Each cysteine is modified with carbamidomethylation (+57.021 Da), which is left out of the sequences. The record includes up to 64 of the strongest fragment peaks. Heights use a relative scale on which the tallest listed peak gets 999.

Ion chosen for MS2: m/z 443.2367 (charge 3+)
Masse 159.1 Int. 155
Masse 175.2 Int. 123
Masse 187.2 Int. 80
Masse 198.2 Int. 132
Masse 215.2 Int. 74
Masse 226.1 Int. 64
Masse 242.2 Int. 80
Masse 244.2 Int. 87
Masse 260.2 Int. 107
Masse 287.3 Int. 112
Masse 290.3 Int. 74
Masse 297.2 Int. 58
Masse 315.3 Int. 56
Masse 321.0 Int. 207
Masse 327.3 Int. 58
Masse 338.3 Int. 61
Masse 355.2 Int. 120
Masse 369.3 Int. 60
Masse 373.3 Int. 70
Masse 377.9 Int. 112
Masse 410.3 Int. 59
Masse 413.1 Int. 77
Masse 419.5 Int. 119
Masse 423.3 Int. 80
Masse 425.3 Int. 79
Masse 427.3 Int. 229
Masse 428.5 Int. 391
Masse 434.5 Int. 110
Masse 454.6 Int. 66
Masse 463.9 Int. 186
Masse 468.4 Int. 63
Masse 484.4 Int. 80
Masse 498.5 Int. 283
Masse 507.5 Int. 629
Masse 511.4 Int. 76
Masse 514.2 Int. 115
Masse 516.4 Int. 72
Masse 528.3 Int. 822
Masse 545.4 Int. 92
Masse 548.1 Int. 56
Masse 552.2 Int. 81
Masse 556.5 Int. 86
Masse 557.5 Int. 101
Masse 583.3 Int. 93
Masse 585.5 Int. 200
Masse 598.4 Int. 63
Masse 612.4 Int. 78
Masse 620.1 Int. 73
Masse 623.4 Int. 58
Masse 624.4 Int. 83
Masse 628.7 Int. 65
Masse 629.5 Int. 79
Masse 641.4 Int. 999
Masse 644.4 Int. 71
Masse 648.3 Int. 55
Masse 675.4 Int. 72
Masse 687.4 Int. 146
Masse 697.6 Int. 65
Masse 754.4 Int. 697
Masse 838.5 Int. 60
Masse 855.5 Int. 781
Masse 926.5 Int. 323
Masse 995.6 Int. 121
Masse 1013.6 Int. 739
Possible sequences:
  ASGVSATLLTHDR [high, 99%]
Modified residues: none
Calculated mass: 1326.6892 Da
Precursor error: -0.7 ppm
Bonds covered: 10 of 12
Assignments: 159.1 b(2) | 175.2 y(1) | 198.2 b(3)-H2O | 290.3 y(2) | 297.2 b(4)-H2O | 315.3 b(4) | 377.9 y(6) 2+ | 427.3 y(3) | 428.5 y(7) 2+ | 463.9 y(8) 2+ | 498.5 y(9)-H2O 2+ | 507.5 y(9) 2+ | 528.3 y(4) | 585.5 y(11) 2+ | 623.4 y(5)-H2O | 624.4 y(5)-NH3 | 641.4 y(5) | 687.4 b(8) | 754.4 y(6) | 838.5 y(7)-NH3 | 855.5 y(7) | 926.5 y(8) | 995.6 y(9)-H2O | 1013.6 y(9)

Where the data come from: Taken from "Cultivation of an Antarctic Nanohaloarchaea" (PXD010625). The sample: run type: fraction series; organism: Candidatus Nanohaloarchaeum antarcticus with Halorubrum lacusprofundi (enrichment co-culture); material: cells (whole cell protein extract); extract: SDS-PAGE gel slice, in-gel trypsin digest; fraction: gel slice below 52 kDa. The digest was prepared with trypsin. The data come from Orbitrap Fusion Lumos. Fragment m/z values are accurate only to about 0.5.